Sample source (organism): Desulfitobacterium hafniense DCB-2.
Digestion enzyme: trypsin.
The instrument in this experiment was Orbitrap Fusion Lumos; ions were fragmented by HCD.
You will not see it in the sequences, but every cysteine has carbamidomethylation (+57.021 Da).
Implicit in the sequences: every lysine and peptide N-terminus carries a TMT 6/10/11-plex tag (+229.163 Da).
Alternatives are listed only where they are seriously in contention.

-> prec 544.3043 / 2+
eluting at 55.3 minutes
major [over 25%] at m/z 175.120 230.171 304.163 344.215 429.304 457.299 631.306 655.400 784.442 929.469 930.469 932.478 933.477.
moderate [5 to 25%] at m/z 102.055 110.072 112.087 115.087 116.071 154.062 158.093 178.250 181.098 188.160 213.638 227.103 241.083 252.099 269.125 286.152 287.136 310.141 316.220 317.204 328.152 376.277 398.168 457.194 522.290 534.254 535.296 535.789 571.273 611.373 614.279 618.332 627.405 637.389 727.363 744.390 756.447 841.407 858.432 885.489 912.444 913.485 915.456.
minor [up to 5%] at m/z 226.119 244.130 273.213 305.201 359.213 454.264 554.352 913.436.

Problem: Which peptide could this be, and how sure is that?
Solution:
1. NLPTEER - very high

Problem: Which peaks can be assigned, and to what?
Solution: imm. E (102.06); imm. R-NH3 (112.09); y1-NH3 (158.09); y1 (175.12); intact tag (230.17); y2-H2O (286.15); y2-NH3 (287.14); y2 (304.16); PTE-H2O internal (310.14); a1 (316.22); PTE internal (328.15); b1 (344.22); a2 (429.30); PTEE internal (457.19); b2 (457.30); y4 (534.25); p-H2O++ (535.30); p-NH3++ (535.79); b3 (554.35); y5-NH3 (614.28); a4 (627.41); y5 (631.31); b4-H2O (637.39); b4 (655.40); y6-NH3 (727.36); y6 (744.39); a5 (756.45); b5 (784.44); a6 (885.49); b6 (913.49)

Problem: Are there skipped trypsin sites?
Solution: Zero missed sites.

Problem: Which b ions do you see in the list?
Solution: b1, b2, b3, b4, b5 and b6.